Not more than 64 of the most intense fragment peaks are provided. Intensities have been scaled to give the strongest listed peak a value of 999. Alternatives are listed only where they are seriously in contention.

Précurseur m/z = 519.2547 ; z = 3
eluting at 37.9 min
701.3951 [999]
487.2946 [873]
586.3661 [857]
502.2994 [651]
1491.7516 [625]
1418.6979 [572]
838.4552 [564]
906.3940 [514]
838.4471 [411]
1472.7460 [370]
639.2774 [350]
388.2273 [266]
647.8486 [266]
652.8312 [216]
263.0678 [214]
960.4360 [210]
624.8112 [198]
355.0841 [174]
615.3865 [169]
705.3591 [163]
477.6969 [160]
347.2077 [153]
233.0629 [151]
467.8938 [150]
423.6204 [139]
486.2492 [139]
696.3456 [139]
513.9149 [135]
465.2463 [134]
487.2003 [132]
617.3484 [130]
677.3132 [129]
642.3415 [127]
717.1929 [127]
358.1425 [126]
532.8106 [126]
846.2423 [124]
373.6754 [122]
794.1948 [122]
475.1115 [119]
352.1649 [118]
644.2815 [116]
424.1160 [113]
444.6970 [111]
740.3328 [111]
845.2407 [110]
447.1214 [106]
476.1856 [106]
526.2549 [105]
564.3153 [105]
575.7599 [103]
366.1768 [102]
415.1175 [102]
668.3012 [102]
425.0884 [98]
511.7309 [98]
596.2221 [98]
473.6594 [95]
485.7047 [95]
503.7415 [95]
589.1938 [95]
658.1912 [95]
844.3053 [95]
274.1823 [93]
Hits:
  M[Oxidation]DDNLLHDVVAAAR: 0.99
Mods: oxidation on M1
Chemical formula: C64H106N20O23S
Theoretical neutral mass: 1554.7460 Da
Backbone bonds with an ion: 7 of 13
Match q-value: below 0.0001
Organism: Caulobacter vibrioides
Neutral mass: 1554.742 Da
Stretches of unproven order: M1-D2, D3-N4, A11-R14
Fragment matches:
b2+	263.0678
int(LHD)	366.1768
y4+	388.2273
int(LHDV)	465.2463
b4-NH3+	475.1115
b8++	485.7047
y5+	487.2946
y10++	532.8106
b10-H2O++	575.7599
y6+	586.3661
y13-NH3++	696.3456
y7+	701.3951
y8+	838.4552
b8-CH4SO+	906.3940

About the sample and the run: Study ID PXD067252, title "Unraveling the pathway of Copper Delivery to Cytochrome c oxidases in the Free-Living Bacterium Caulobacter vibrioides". Sample origin: Caulobacter vibrioides NA1000. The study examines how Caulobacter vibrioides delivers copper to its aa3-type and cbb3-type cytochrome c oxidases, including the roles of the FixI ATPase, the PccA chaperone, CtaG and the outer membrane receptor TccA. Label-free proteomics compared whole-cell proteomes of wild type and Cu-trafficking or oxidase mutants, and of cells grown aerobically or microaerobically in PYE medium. Sample conditions: strain: NA1000; material: whole cells. Digestion protease: trypsin. The instrument used was timsTOF Pro.